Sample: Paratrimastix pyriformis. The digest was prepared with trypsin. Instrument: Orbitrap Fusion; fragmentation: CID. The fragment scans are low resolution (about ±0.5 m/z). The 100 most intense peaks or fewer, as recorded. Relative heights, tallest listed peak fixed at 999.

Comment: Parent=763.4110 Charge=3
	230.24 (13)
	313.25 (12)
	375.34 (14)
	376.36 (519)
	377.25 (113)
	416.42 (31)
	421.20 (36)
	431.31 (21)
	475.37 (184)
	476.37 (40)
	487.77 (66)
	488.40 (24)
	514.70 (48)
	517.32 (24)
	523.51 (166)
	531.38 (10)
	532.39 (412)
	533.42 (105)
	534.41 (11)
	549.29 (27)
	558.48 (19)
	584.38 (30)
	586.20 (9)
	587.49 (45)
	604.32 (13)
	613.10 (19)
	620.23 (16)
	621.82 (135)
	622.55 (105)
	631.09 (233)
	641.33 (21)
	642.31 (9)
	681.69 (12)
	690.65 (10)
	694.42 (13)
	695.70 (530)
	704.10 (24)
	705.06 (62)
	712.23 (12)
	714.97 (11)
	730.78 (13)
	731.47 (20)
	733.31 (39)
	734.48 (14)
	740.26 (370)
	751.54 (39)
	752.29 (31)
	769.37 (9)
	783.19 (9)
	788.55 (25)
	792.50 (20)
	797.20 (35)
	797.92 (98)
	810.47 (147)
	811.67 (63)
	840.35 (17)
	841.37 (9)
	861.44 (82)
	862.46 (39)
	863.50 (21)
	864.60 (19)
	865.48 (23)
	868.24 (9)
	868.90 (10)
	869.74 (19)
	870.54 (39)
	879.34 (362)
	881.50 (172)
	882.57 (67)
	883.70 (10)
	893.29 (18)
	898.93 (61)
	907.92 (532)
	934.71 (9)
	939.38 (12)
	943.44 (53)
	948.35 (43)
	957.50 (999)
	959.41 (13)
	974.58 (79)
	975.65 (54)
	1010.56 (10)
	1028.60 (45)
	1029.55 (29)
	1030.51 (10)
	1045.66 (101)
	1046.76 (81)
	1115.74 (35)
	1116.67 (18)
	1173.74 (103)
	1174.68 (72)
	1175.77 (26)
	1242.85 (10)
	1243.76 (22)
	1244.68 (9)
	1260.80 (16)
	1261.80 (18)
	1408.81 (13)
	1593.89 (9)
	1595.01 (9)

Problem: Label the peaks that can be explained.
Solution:
376.36	y1
475.37	y2
532.39	y3
810.47	y5
881.50	y6
1028.60	y7
1115.74	y8
1243.76	y9
622.55	y9++
416.42	b2
517.32	b3
733.31	b5
861.44	b6
974.58	b7
1045.66	b8
523.51	b8++
1173.74	b9
587.49	b9++
631.09	b10++
740.26	b12++
879.34	b14++
907.92	b15++
549.29	y8-H2O++
621.82	b10-H2O++
788.55	b13-H2O++
695.70	b11-H2O++ or y4
377.25	y1 iso1
476.37	y2 iso1
533.42	y3 iso1
734.48	b5 iso1
862.46	b6 iso1
882.57	y6 iso1
975.65	b7 iso1
1029.55	y7 iso1
1046.76	b8 iso1
1116.67	y8 iso1
1174.68	b9 iso1
1244.68	y9 iso1

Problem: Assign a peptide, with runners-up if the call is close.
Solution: (+229.16)-SVTSEQLAQSFADYGVK(+229.16) - 99%